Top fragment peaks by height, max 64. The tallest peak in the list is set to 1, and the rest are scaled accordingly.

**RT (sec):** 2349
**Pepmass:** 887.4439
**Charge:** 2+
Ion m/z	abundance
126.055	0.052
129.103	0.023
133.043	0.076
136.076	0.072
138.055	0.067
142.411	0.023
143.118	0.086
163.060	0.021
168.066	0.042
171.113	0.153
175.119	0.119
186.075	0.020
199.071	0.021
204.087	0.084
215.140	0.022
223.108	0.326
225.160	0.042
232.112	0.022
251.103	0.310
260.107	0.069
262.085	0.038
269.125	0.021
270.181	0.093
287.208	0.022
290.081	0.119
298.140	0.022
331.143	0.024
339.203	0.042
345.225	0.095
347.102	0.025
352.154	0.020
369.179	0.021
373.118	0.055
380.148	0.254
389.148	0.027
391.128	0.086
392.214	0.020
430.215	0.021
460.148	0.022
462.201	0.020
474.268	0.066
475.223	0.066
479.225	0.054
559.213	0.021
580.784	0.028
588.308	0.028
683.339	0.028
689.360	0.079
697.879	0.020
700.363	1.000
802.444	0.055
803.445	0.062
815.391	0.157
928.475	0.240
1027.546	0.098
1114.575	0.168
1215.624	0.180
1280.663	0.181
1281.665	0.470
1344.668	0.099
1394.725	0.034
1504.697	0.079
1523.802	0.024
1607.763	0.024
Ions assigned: 133.043 (C(cam) immonium); 143.118 (a(2)); 171.113 (b(2)); 175.119 (y(1)); 232.112 (internal-VC[Carbamidomethyl]-CO); 260.107 (internal-VC[Carbamidomethyl]); 262.085 (internal-C[Carbamidomethyl]E-CO); 270.181 (b(3)); 290.081 (internal-C[Carbamidomethyl]E); 345.225 (y(3)); 373.118 (internal-C[Carbamidomethyl]ET-H2O); 389.148 (internal-VC[Carbamidomethyl]E); 391.128 (internal-C[Carbamidomethyl]ET); 430.215 (b(4)); 474.268 (y(4)); 683.339 (y(6)-NH3); 700.363 (y(6)); 815.391 (y(7)); 928.475 (y(8)); 1027.546 (y(9)); 1114.575 (y(10)); 1215.624 (y(11)); 1344.668 (y(12)); 1504.697 (y(13))
Best hit: GLVC[Carbamidomethyl]ETSVLDPEEGIR (0.99)
PTMs: carbamidomethylation on C4; Elemental formula: C74H124N20O28S; Backbone bonds with an ion: 12 of 15; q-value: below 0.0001; Source protein: Citrate synthase (HERILL_LOCUS10561, A0A7R8UVH0); Residues: 75-90

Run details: Experimental condition: material: dried whole insect powder. Digested with trypsin. Spectra were acquired on Q Exactive HF.